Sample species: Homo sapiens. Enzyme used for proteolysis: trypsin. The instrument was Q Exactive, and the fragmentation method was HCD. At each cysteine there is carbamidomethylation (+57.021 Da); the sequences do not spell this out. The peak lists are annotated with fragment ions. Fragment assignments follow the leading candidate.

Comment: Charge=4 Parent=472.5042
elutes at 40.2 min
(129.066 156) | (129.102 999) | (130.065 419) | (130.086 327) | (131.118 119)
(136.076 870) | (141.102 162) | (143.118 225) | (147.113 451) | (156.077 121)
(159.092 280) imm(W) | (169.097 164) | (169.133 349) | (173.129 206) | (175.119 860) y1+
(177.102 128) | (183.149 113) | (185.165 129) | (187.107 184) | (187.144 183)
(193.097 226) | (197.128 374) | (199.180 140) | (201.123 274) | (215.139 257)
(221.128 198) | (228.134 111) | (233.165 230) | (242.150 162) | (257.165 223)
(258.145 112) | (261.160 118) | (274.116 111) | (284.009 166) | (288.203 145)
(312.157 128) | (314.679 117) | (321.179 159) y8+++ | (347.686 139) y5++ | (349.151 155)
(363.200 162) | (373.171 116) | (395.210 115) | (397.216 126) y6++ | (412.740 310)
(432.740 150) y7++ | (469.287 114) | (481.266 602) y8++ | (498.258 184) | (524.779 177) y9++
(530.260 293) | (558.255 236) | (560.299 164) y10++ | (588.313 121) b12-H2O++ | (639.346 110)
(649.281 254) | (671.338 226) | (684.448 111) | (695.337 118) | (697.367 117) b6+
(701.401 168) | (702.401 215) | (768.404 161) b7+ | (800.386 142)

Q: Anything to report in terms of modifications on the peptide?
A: Yes, the peptide has deamidation on Q13.

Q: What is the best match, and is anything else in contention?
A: KPIDWGAASPAVQ[Deamidated]SFRR
Match probability: 0.95

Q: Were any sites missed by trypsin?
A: Yes, 1: after R16.

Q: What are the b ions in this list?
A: b6 and b7.

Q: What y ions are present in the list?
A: y1, y5, y6, y7, y8, y9 and y10.

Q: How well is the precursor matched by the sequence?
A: Against the calculated m/z of 472.5022, the error is +4.1 ppm.